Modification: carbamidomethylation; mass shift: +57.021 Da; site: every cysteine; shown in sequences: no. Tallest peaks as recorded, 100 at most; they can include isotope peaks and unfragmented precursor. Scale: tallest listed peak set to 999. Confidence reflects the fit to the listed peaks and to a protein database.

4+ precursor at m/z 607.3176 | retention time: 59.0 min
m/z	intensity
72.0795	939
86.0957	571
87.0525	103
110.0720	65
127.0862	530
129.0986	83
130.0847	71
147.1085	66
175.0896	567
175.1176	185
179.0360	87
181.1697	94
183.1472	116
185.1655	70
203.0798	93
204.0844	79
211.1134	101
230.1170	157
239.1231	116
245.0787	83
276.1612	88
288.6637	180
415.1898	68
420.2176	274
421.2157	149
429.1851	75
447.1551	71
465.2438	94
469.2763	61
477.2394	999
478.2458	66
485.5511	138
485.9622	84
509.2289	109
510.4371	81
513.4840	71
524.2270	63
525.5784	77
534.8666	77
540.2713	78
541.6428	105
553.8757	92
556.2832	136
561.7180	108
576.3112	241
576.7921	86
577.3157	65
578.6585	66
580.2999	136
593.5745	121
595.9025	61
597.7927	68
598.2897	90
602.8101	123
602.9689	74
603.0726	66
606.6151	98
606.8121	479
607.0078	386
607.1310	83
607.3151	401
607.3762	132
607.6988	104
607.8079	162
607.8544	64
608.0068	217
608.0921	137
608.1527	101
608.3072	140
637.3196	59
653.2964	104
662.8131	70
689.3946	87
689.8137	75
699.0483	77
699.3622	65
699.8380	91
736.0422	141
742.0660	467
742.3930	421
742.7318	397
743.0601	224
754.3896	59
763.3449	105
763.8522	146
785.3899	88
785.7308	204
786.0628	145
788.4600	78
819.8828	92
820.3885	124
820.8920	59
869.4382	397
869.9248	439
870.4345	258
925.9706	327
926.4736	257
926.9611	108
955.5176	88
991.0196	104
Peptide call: AMEDAGLKKSDIHEIVLVGGSTR
Chance of being right: 0.90
Elemental formula: C103H176N30O35S
Monoisotopic mass: 2425.2635 Da
Precursor mass error: -9.1 ppm
Intensity explained: 42%
Backbone bonds with an ion: 11 of 22
Precursor neutral mass: 2425.241 Da
Residues whose order the peaks leave open: A5-I15, G20-S21
Fragment assignments: 72.0795 -> immonium V, 86.0957 -> immonium L/I, 110.0720 -> immonium H, 175.0896 -> a2, 175.1176 -> y1, 203.0798 -> b2, 230.1170 -> y5-H2O++, 239.1231 -> y5++, 276.1612 -> y2, 288.6637 -> y6++, 420.2176 -> y4, 447.1551 -> b4, 477.2394 -> y5, 478.2458 -> y5 iso1, 576.3112 -> y6, 577.3157 -> y6 iso1, 602.8101 -> p-H2O++++, 603.0726 -> p-NH3++++, 689.3946 -> y7, 699.0483 -> y20+++, 742.0660 -> y21+++, 785.7308 -> y22+++, 786.0628 -> y22+++ iso1, 788.4600 -> y8, 869.4382 -> b16++, 925.9706 -> b17++, 926.4736 -> b17++ iso1

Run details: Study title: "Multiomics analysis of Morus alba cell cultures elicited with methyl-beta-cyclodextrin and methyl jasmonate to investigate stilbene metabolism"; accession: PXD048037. The sample under study is from Morus alba. Recorded for this sample: material: suspension culture cells; extract: total protein, phenol extraction, tryptic digest; time: 72 h. Protein digestion was performed with trypsin. Acquisition: CID on 6550 iFunnel Q-TOF LC/MS.